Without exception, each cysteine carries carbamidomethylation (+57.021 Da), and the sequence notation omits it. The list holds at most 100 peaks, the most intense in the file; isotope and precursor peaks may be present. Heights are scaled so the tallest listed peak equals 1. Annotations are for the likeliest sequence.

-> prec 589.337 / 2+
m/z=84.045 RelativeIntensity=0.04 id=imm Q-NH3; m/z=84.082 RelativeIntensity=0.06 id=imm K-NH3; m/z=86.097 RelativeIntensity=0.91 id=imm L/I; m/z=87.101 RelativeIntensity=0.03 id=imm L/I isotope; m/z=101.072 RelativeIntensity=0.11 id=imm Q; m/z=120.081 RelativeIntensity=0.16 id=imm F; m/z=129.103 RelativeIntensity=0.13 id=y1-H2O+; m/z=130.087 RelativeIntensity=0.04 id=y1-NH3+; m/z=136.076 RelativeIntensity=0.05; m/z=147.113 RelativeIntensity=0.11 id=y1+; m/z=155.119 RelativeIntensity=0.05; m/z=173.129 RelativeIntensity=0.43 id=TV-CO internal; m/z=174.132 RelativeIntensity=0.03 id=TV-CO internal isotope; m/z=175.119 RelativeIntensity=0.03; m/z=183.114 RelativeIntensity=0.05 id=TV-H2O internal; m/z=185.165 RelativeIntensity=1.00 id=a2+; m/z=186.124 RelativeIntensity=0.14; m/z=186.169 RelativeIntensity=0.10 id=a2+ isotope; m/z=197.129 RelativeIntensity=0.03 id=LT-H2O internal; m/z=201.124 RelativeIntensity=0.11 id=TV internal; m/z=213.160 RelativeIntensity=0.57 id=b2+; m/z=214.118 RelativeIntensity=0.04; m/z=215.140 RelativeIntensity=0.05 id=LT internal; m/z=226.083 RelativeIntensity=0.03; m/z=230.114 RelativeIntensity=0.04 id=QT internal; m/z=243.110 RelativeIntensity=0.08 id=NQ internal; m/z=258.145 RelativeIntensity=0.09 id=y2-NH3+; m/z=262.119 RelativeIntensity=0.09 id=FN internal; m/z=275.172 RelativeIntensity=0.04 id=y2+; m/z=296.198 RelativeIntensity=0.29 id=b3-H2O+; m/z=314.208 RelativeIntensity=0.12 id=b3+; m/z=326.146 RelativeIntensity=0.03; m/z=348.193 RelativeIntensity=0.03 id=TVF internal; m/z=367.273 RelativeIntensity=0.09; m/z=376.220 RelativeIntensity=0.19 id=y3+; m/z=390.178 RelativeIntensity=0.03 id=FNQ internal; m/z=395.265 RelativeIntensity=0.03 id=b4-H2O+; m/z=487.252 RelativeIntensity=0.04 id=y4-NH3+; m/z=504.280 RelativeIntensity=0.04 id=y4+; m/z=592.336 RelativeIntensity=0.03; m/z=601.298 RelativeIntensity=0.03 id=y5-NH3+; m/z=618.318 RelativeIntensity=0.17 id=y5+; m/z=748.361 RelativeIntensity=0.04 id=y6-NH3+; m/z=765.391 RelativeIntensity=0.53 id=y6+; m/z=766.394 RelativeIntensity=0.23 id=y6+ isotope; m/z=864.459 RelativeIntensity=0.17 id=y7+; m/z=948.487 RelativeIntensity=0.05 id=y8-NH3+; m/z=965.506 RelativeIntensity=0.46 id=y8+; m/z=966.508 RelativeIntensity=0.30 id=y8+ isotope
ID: VLTVFNQTQK
Match confidence: 99%
Mods: none | Monoisotopic mass: 1176.6503 Da | Protein: Large ribosomal subunit protein uL29 (rpl35, Q54J23) | Protein's organism: Dictyostelium discoideum | Order taken from the database: V1-L2

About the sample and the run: The sample analysed here came from Dictyostelium discoideum. The digesting enzyme was trypsin. The fragmentation method was HCD, and the measurements were made on Q Exactive.